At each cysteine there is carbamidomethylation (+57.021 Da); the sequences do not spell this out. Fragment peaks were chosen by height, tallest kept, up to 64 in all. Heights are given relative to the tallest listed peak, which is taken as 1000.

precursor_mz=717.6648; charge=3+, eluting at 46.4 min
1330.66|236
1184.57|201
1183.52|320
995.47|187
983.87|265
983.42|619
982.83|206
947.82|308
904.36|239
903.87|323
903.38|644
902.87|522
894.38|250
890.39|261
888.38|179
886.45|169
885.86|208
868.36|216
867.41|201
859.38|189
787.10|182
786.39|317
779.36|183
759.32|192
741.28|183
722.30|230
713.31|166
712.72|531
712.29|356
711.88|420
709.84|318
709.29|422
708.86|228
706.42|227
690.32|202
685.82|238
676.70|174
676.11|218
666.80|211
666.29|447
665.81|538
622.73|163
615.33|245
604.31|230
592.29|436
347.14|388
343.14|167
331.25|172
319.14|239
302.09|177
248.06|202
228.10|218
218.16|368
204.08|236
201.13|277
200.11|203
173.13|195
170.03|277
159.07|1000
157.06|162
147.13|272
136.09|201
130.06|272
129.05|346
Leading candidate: WCSCNIFSTQDHAAAAIAK
Match confidence: very high
Elemental formula: C92H139N27O29S2
Calculated monoisotopic mass: 2149.9673 Da
Bond coverage: 13 of 18
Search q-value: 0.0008
Observed mass: 2149.973 Da
Peak identities:
1330.66|236 (y13)
1184.57|201 (y12 iso1)
1183.52|320 (y12)
995.47|187 (y10)
983.87|265 (?)
983.42|619 (y18^2)
982.83|206 (?)
947.82|308 (?)
904.36|239 (?)
903.87|323 (?)
903.38|644 (y17^2)
902.87|522 (?)
894.38|250 (?)
890.39|261 (?)
888.38|179 (?)
886.45|169 (?)
885.86|208 (?)
868.36|216 (?)
867.41|201 (y9)
859.38|189 (y16^2)
787.10|182 (?)
786.39|317 (?)
779.36|183 (y15^2)
759.32|192 (?)
741.28|183 (?)
722.30|230 (y14^2)
713.31|166 (?)
712.72|531 (?)
712.29|356 (?)
711.88|420 (parent-18^3)
709.84|318 (?)
709.29|422 (?)
708.86|228 (?)
706.42|227 (?)
690.32|202 (b5-18)
685.82|238 (?)
676.70|174 (?)
676.11|218 (?)
666.80|211 (?)
666.29|447 (?)
665.81|538 (y13^2)
622.73|163 (?)
615.33|245 (y7)
604.31|230 (?)
592.29|436 (y12^2)
347.14|388 (b2)
343.14|167 (?)
331.25|172 (y3)
319.14|239 (a2)
302.09|177 (?)
248.06|202 (?)
228.10|218 (?)
218.16|368 (y2)
204.08|236 (?)
201.13|277 (y2-17)
200.11|203 (y2-18)
173.13|195 (?)
170.03|277 (?)
159.07|1000 (imm W)
157.06|162 (?)
147.13|272 (y1)
136.09|201 (?)
130.06|272 (?)
129.05|346 (y1-18)

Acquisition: Cleaved with trypsin. Which instrument? Orbitrap Fusion. Expect fragment mass errors of up to 0.5 m/z.